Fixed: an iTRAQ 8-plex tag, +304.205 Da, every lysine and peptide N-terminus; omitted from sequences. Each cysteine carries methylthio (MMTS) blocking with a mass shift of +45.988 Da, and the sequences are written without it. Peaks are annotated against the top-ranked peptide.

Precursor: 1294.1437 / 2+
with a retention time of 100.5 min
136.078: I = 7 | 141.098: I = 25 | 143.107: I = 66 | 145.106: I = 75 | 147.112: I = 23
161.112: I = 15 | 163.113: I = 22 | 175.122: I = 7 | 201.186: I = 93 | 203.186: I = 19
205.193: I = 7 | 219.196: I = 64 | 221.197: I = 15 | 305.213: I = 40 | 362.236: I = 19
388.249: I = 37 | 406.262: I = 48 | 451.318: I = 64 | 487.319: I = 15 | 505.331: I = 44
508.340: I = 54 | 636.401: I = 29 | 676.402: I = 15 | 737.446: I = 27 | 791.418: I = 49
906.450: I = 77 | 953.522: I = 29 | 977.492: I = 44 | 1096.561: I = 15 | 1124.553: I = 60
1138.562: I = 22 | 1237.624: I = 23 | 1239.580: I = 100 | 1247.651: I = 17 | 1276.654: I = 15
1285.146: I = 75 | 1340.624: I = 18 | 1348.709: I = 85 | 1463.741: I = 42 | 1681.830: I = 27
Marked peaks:
451.318: y1
508.340: y2
636.401: y4
737.446: y5
953.522: y7
1247.651: y9
1348.709: y10
1463.741: y11
1681.830: y13
406.262: b1
505.331: b2
676.402: b5
791.418: b6
906.450: b7
977.492: b8
1124.553: b9
1239.580: b10
1340.624: b11
487.319: b2-H2O
1096.561: a9
1285.146: parent-H2O²⁺
305.213: cleaved tag
Shortlist:
#1 TVGGGDDAFN[+0.9840]TFFSETGAGK, very high
Mass error: +1.1 ppm | Matched intensity: 64% | Cleavages seen: 14 of 19 | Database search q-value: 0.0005 | Measured neutral mass: 2586.273 Da

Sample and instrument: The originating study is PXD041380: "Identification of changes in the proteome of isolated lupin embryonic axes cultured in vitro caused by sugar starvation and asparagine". Species in the dataset: Lupinus albus and Lupinus mutabilis. Axes ground in liquid nitrogen, Tris buffer extraction, TCA/acetone precipitation, FASP digestion, iTRAQ 8plex labelling, pooled, high-pH reversed-phase fractionation (25 fractions), LC-MS/MS on Q Exactive. The sample: material: embryonic axes; time: 96 h in vitro culture; medium: Heller medium. The peptides come from proteins digested with trypsin. Source instrument: Q Exactive.